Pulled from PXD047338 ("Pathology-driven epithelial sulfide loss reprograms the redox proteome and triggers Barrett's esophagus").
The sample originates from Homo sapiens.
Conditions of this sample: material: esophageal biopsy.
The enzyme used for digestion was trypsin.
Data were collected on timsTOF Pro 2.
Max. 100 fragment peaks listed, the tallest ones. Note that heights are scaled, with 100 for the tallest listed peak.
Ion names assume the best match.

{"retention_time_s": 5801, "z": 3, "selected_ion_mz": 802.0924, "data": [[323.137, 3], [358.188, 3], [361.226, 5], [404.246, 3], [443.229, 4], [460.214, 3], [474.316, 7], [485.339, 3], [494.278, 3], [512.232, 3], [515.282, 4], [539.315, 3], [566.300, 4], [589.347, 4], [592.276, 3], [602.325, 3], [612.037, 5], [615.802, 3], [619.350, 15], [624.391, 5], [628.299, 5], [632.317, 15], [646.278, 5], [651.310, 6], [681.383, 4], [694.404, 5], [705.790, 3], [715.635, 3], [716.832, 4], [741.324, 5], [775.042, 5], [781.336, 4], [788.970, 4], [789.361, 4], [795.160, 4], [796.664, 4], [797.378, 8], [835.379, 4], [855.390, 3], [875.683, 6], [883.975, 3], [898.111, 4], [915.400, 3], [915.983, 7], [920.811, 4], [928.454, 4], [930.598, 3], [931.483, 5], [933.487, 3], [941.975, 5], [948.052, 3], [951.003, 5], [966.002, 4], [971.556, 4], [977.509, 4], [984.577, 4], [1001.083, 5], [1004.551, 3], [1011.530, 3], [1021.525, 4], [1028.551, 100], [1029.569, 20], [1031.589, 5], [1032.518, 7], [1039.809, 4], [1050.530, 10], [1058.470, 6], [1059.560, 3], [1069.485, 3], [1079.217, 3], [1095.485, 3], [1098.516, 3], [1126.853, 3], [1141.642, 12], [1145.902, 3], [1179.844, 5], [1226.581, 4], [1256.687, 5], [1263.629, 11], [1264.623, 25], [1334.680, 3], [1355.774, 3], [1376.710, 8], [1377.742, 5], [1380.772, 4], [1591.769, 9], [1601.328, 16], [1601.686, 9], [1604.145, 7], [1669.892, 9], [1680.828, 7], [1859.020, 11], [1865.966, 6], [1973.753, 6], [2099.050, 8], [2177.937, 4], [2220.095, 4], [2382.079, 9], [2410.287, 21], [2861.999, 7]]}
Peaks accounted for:
589.347,y5
1028.551,y9
1141.642,y10 +I
1256.687,y11 +D
619.350,b5
1263.629,b11
632.317,b11(2+)
1376.710,b12 +I
1011.530,y9-NH3
602.325,b5-NH3
1032.518,b9-NH3
566.300,b10-NH3(2+)
443.229,int LSNQ
Peptide call: M[+31.9898]KTILSNQTVDIPENVDITLK
Probability: 35%
Other possibilities: none of these, probability 65%
Observed mass: 2403.255 Da